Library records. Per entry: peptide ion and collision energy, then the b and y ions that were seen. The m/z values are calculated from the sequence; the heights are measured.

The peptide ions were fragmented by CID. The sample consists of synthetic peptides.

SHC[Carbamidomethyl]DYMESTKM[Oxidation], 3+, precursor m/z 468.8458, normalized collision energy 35
166.053(7) (y1)
193.068(1) (b3++)
198.102(1) (y3++)
225.098(2) (b2)
241.618(6) (y4++)
294.148(9) (y2)
306.139(22) (y5++)
332.113(14) (b5++)
371.659(28) (y6++)
385.129(17) (b3)
395.196(21) (y3)
397.633(100) (b6++)
453.191(47) (y7++)
462.155(25) (b7++)
482.228(99) (y4)
500.156(7) (b4)
505.671(17) (b8++)
556.195(21) (b9++)
590.720(3) (y9++)
611.271(95) (y5)
620.242(30) (b10++)
659.249(2) (y10++)
663.219(69) (b5)
742.311(9) (y6)
794.260(31) (b6)
905.374(1) (y7)
923.302(3) (b7)
1010.334(1) (b8)
1020.401(1) (y8)
1111.382(2) (b9)

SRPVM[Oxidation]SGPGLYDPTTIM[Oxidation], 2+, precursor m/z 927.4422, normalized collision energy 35
279.137(16) (y2)
341.193(3) (b3)
380.185(7) (y3)
440.262(7) (b4)
443.216(2) (b9++)
481.233(5) (y4)
578.285(100) (y5)
581.290(4) (b11++)
587.297(15) (b5)
674.329(16) (b6)
687.330(8) (b13++)
693.312(54) (y6)
731.350(27) (b7)
737.853(4) (b14++)
788.377(16) (b15++)
828.403(6) (b8)
856.376(27) (y7)
885.425(14) (b9)
969.460(3) (y8)
998.509(43) (b10)
1026.481(2) (y9)
1123.534(10) (y10)
1161.572(49) (b11)
1180.555(4) (y11)
1267.588(3) (y12)
1276.599(87) (b12)
1373.652(2) (b13)
1414.623(2) (y13)
1474.699(7) (b14)
1575.747(6) (b15)
1610.744(5) (y15)
1688.831(1) (b16)

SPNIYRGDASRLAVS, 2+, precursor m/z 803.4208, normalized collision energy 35
276.155(1) (y3)
299.135(2) (b3)
352.208(1) (y7++)
389.239(1) (y4)
412.219(5) (b4)
438.233(1) (y9++)
452.220(2) (b8++)
487.738(2) (b9++)
516.283(1) (y10++)
531.254(1) (b10++)
545.341(2) (y5)
575.282(2) (b5)
609.305(20) (b11++)
632.373(3) (y6)
654.357(3) (y12++)
665.847(5) (b12++)
701.365(26) (b13++)
703.410(100) (y7)
711.378(10) (y13++)
731.383(11) (b6)
750.900(44) (b14++)
759.905(29) (y14++)
788.405(40) (b7)
818.437(3) (y8)
875.458(16) (y9)
903.432(84) (b8)
974.469(3) (b9)
1031.559(1) (y10)
1061.501(3) (b10)
1194.623(1) (y11)
1217.602(1) (b11)
1307.707(1) (y12)
1401.723(1) (b13)

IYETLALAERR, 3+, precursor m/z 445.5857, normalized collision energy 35
166.114(1) (y2++)
175.119(1) (y1)
230.635(1) (y3++)
266.154(1) (y4++)
277.155(9) (b2)
322.696(1) (y5++)
331.220(1) (y2)
358.214(1) (y6++)
406.197(1) (b3)
414.756(1) (y7++)
460.263(1) (y3)
465.280(9) (y8++)
507.245(1) (b4)
529.801(100) (y9++)
611.333(25) (y10++)
620.329(1) (b5)
644.384(1) (y5)
691.366(1) (b6)
1004.530(1) (b9)

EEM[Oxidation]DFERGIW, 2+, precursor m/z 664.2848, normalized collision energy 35
205.097(43) (y1)
259.092(2) (b2)
318.181(3) (y2)
375.203(4) (y3)
404.211(1) (y6++)
406.128(3) (b3)
477.187(1) (b7++)
505.698(3) (b8++)
521.155(4) (b4)
531.304(25) (y4)
535.242(6) (y8++)
562.240(53) (b9++)
660.346(1) (y5)
797.266(5) (b6)
807.415(12) (y6)
922.442(13) (y7)
953.367(9) (b7)
1010.388(7) (b8)
1069.477(7) (y8)
1123.472(100) (b9)
1198.520(1) (y9)

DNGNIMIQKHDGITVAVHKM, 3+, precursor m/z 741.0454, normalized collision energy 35
230.077(3) (b2)
257.644(3) (y4++)
278.153(10) (y2)
287.099(2) (b3)
293.163(1) (y5++)
393.221(3) (y7++)
401.142(11) (b4)
415.212(16) (y3)
478.273(2) (y9++)
514.226(24) (b5)
514.281(24) (y4)
576.285(24) (b10++)
585.318(22) (y5)
604.316(14) (y11++)
633.798(46) (b11++)
645.266(83) (b6)
668.364(21) (y12++)
684.386(30) (y6)
718.851(100) (b13++)
758.350(16) (b7)
769.375(13) (b14++)
785.434(37) (y7)
788.935(19) (y14++)
818.909(6) (b15++)
854.428(97) (b16++)
854.455(97) (y15++)
886.409(21) (b8)
898.518(34) (y8)
903.962(27) (b17++)
910.997(22) (y16++)
955.539(31) (y9)
968.019(12) (y17++)
972.491(75) (b18++)
996.530(33) (y18++)
1014.504(6) (b9)
1036.539(15) (b19++)
1053.551(5) (y19++)
1070.566(12) (y10)
1151.563(2) (b10)
1207.625(8) (y11)
1266.590(2) (b11)
1323.611(3) (b12)
1335.720(1) (y12)
1806.917(1) (b17)

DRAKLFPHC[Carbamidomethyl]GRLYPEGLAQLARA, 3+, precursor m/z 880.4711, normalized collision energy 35
272.135(6) (b2)
292.679(1) (b5++)
315.190(4) (y6++)
317.193(1) (y3)
343.172(4) (b3)
366.214(4) (b6++)
400.243(1) (y8++)
430.277(6) (y4)
471.267(5) (b4)
483.269(7) (b8++)
513.291(4) (y10++)
558.336(9) (y5)
563.285(7) (b9++)
584.352(5) (b5)
594.822(7) (y11++)
629.373(8) (y6)
651.364(7) (y12++)
669.846(18) (b11++)
726.388(19) (b12++)
729.415(10) (y13++)
731.420(29) (b6)
742.457(13) (y7)
757.926(19) (y14++)
799.478(83) (y8)
828.473(21) (b7)
837.941(35) (y15++)
906.470(9) (y16++)
920.967(29) (b15++)
928.521(10) (y9)
949.478(13) (b16++)
954.997(81) (y17++)
965.532(13) (b8)
1006.020(12) (b17++)
1025.574(64) (y10)
1028.531(60) (y18++)
1041.539(27) (b18++)
1085.073(23) (y19++)
1105.568(29) (b19++)
1125.562(28) (b9)
1149.120(44) (y20++)
1162.110(8) (b20++)
1182.584(11) (b10)
1184.639(100) (y21++)
1188.637(22) (y11)
1197.629(14) (b21++)
1262.690(12) (y22++)
1275.679(3) (b22++)
1301.721(21) (y12)
1338.685(1) (b11)
1451.769(1) (b12)
1457.822(2) (y13)
1514.844(2) (y14)
1614.832(1) (b13)
1674.874(1) (y15)

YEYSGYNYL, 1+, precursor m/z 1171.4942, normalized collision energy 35
409.208(1) (y3)
456.177(6) (b3)
543.209(2) (b4)
572.271(6) (y4)
600.230(7) (b5)
629.293(4) (y5)
716.325(16) (y6)
763.293(25) (b6)
877.336(34) (b7)
879.388(40) (y7)
1008.431(1) (y8)
1040.400(100) (b8)

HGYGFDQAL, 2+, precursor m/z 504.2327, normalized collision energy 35
195.088(1) (b2)
203.139(8) (y2)
331.198(1) (y3)
339.138(1) (b6++)
358.151(1) (b3)
403.167(12) (b7++)
415.172(1) (b4)
438.685(100) (b8++)
446.225(8) (y4)
562.241(8) (b5)
593.293(1) (y5)
650.314(1) (y6)
677.268(3) (b6)
805.326(23) (b7)
813.378(1) (y7)
870.399(1) (y8)
876.363(33) (b8)